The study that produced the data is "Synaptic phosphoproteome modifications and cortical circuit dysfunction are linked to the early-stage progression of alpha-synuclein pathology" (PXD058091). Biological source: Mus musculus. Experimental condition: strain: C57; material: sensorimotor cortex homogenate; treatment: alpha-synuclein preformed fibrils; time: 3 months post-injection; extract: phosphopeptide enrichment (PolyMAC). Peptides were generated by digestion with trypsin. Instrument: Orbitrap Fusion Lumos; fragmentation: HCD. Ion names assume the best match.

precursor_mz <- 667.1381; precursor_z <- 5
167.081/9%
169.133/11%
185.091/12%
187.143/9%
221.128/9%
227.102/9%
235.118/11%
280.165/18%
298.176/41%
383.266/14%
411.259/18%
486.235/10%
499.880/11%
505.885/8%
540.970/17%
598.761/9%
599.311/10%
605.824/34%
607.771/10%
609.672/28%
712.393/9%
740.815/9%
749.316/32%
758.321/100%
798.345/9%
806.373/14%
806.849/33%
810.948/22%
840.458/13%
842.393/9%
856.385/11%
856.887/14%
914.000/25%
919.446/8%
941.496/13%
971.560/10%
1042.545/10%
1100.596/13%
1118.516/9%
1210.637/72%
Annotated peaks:
y4	486.235
y5 +I	599.311
y6 +L	712.393
y8 +GA	840.458
y9 +T	941.496
y10 +T	1042.545
y12 +PA	1210.637
y12(2+)	605.824
y16(2+)	810.948
y16(3+)	540.970
b11(2+)	607.771
b13(2+) +WD	758.321
b13(3+)	505.885
b14(2+) +P	806.849
b15(2+) +V	856.385
b11-H2O(2+)	598.761
b13-H2O(2+)	749.316
b14-NH3(2+)	798.345
internal PS-H2O	167.081
internal PS	185.091
internal PSL-H2O	280.165
internal PSL	298.176
internal PSLL	411.259
b15(2+) iso1	856.887
Rank 1: ENTATHHSHQAWDPVPSLLPATTGALISHDK (90%)
Molecular formula: C146H223N43O47
Mass error: +4.8 ppm
Bond coverage: 11 of 30
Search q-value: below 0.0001
Protein: Huntingtin (Htt, P42859)
Location: 2543-2573
Species: Mus musculus
Neutral mass: 3330.654 Da